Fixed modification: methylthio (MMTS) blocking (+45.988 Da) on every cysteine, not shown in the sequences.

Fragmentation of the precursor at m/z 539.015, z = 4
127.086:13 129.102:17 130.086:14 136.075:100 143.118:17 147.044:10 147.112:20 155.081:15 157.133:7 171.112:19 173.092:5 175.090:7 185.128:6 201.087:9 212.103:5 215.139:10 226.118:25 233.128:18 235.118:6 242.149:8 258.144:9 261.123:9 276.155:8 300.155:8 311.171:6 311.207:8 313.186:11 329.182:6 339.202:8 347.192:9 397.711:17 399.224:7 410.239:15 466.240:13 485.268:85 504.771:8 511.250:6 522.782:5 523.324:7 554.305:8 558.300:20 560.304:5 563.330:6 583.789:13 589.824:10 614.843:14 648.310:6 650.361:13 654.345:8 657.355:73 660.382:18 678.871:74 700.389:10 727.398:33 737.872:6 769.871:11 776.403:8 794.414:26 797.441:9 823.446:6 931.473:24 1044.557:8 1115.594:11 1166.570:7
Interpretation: VAELAMGSVEPHGVNRPDM(+15.99)K
Assignment confidence: probable
Calculated monoisotopic mass: 2152.0405 Da | Precursor neutral mass: 2152.031 Da
Peak assignments:
y1-H2O	129.102
y1-NH3	130.086
a2	143.118
y1	147.112
b2	171.112
b3	300.155
y10 2+	583.789
y11 2+	648.310
y14-CH4SO 2+	737.872
y14 2+	769.871
y10	1166.570

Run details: Taxonomy: Marchantia polymorpha. Protease for the digest: trypsin. The spectra come from Orbitrap Exploris 480, and fragmentation was by HCD.